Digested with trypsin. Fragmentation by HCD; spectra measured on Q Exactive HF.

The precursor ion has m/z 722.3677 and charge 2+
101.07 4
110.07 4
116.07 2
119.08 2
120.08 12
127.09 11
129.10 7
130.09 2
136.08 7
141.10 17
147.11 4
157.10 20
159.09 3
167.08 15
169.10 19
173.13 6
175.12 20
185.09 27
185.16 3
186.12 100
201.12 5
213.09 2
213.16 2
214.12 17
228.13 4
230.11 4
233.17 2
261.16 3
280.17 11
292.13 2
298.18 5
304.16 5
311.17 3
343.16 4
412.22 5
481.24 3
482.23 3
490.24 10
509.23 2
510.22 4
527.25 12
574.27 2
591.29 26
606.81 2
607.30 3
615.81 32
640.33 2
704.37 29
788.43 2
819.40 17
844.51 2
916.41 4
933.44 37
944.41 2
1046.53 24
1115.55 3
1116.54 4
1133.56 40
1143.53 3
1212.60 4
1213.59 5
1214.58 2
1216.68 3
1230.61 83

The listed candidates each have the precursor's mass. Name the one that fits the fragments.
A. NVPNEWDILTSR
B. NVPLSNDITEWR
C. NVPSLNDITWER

C fits best.

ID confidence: near certain, 99%
Matched peaks: 157.10 is internal PS-CO | 159.09 is imm. W | 167.08 is internal PS-H2O | 173.13 is internal SL-CO | 175.12 is y1 | 185.09 is internal PS | 186.12 is a2 | 201.12 is internal SL | 214.12 is b2 | 228.13 is internal LN | 280.17 is internal PSL-H2O | 298.18 is internal PSL | 304.16 is y2 | 311.17 is b3 | 343.16 is internal LND | 412.22 is internal PSLN | 490.24 is y3 | 527.25 is internal PSLND | 591.29 is y4 | 606.81 is y10-H2O^2 | 607.30 is y10-NH3^2 | 615.81 is y10^2 | 640.33 is internal PSLNDI | 704.37 is y5 | 819.40 is y6 | 916.41 is y7-NH3 | 933.44 is y7 | 1046.53 is y8 | 1115.55 is y9-H2O | 1116.54 is y9-NH3 | 1133.56 is y9 | 1212.60 is y10-H2O | 1213.59 is y10-NH3 | 1230.61 is y10